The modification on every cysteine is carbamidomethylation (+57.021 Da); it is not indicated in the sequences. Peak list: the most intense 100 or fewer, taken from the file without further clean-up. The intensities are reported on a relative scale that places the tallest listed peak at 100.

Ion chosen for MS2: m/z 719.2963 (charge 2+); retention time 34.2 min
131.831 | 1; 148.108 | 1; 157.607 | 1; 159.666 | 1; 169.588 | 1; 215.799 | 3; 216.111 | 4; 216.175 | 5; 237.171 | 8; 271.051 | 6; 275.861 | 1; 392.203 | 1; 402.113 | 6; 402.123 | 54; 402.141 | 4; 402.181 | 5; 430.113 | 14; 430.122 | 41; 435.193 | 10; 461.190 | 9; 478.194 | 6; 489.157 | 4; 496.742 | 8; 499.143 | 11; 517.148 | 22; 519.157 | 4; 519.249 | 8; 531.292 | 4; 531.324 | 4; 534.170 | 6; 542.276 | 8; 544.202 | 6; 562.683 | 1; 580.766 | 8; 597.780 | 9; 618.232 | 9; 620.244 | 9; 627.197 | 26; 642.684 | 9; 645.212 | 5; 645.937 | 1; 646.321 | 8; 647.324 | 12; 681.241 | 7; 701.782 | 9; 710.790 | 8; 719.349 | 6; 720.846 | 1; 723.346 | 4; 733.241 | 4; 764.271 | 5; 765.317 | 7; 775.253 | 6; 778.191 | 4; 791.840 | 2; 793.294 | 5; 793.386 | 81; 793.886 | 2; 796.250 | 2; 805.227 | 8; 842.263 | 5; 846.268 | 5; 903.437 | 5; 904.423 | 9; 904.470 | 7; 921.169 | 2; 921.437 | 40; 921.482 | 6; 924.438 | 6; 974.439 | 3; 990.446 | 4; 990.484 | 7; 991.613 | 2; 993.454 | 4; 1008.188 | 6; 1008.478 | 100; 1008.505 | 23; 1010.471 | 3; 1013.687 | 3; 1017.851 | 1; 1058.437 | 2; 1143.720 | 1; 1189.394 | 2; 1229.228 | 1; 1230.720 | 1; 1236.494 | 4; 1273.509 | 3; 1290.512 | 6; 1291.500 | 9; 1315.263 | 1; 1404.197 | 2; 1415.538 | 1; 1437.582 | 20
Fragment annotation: a2 at 402.123 | internal WSQ at 402.181 | b2 at 430.113 | internal SQFD at 478.194 | a3 at 489.157 | b3-H2O at 499.143 | b3 at 517.148 | y4 at 531.292 | y9++ at 597.780 | b4-H2O at 627.197 | b4 at 645.212 | y5 at 646.321 | prec-NH3++ at 710.790 | b5-NH3 at 775.253 | y6 at 793.386 | y7-H2O at 903.437 | y7-NH3 at 904.423 | y7 at 921.437 | y8-H2O at 990.446 | y8 at 1008.478 | prec at 1437.582
Candidates, best first:
#1 Y[+79.9663]WSQFDENIR (confidence 99%)
Elemental formula: C62H85N16O22P
Mass error: +1.3 ppm
Explained intensity: 54%
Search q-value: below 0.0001
Protein: E3 ubiquitin-protein ligase BRE1A (RNF20, Q5VTR2)
Location: 96-105
Residues whose order the peaks leave open: E7-R10

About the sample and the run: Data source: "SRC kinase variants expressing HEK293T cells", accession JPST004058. The specimen is from Homo sapiens. Recorded for this sample: strain: HEK293T; material: cell lysate; extract: TiO2 phosphopeptide enrichment. Enzyme: trypsin.